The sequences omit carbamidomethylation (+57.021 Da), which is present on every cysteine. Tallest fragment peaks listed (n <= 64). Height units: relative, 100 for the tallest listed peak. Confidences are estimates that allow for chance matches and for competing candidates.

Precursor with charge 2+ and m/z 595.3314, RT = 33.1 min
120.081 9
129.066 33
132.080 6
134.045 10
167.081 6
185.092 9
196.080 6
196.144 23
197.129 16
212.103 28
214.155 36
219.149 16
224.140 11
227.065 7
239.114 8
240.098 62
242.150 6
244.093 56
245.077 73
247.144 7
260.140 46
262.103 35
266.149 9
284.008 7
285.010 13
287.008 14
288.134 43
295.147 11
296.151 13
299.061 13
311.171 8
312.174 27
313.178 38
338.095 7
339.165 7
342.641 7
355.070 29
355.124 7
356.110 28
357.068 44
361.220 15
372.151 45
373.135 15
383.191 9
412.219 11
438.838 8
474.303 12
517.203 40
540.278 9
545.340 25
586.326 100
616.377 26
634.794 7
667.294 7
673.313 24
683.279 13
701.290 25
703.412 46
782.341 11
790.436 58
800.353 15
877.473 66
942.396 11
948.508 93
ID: QLASSSAAISVR 0.99
Mods: none
Precursor error: +1.7 ppm
Protein: Zona pellucida-like domain-containing protein 1 (ZPLD1, Q8TCW7)
Residues: 167-178
Observed mass: 1188.648 Da
Residues whose order the peaks leave open: Q1-L2, S10-R12
Assigned peaks: {"214.155": "a2+", "224.140": "b2-H2O+", "242.150": "b2+", "244.093": "internal-SSS-H2O", "262.103": "internal-SSS", "361.220": "y3+", "383.191": "b4-NH3+", "474.303": "y4+", "545.340": "y5+", "586.326": "parent-H2O++", "616.377": "y6+", "703.412": "y7+", "790.436": "y8+", "877.473": "y9+", "948.508": "y10+"}

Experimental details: The sample was obtained from Homo sapiens. The data were collected using HCD fragmentation.